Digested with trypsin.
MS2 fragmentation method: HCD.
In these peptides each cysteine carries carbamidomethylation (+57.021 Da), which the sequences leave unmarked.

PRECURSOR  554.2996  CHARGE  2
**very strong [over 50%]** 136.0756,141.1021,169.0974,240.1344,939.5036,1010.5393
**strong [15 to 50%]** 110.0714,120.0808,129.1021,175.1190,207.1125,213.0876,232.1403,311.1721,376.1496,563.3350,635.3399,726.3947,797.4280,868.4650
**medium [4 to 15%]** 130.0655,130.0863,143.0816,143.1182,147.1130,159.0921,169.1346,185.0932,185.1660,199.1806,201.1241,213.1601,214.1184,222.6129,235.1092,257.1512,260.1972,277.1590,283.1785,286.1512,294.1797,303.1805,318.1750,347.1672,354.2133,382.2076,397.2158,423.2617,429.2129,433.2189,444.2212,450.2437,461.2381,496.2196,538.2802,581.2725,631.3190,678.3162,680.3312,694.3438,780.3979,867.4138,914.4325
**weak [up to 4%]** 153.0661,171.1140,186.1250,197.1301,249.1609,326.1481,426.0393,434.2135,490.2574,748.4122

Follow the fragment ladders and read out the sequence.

The neutral mass calculated from the precursor m/z 554.2996 and charge 2+ is 1106.585 Da.

The y series is read from the C-terminus and starts from water plus a proton (19.018):
y1 175.1190: +156.1012 = R
y2 303.1805: +128.0615 = Q
y3 450.2437: +147.0632 = F
y4 563.3350: +113.0913 = L/I
y5 726.3947: +163.0597 = Y
y6 797.4280: +71.0333 = A
y7 868.4650: +71.0370 = A
y8 939.5036: +71.0386 = A
y9 1010.5393: +71.0357 = A
What is left from the last y ion to MH+: 97.05 = P

b ions read from the N-terminal end; the starting point is a proton (1.007):
b2 169.0974: +168.0901 = perhaps A + P (order unknown)
b3 240.1344: +71.0370 = A
b4 311.1721: +71.0377 = A
b5 382.2076: +71.0355 = A

Peptide matched to the spectrum: PAAAAYLFQR, computed mass 1106.587 Da. The masses do not tell L from I, so that choice is not read from the ladders.

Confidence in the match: 99%
Peak annotations:
F immonium: 120.0808
Y immonium: 136.0756
a2: 141.1021
AA internal: 143.0816
b2: 169.0974
y1: 175.1190
AY-CO internal: 207.1125
AAA internal: 214.1184
AY internal: 235.1092
b3: 240.1344
a4: 283.1785
y2-NH3: 286.1512
y2: 303.1805
b4: 311.1721
a5: 354.2133
b5: 382.2076
y3-NH3: 433.2189
y3: 450.2437
y4: 563.3350
y5: 726.3947
y6-NH3: 780.3979
y6: 797.4280
y7: 868.4650
y8: 939.5036
y9: 1010.5393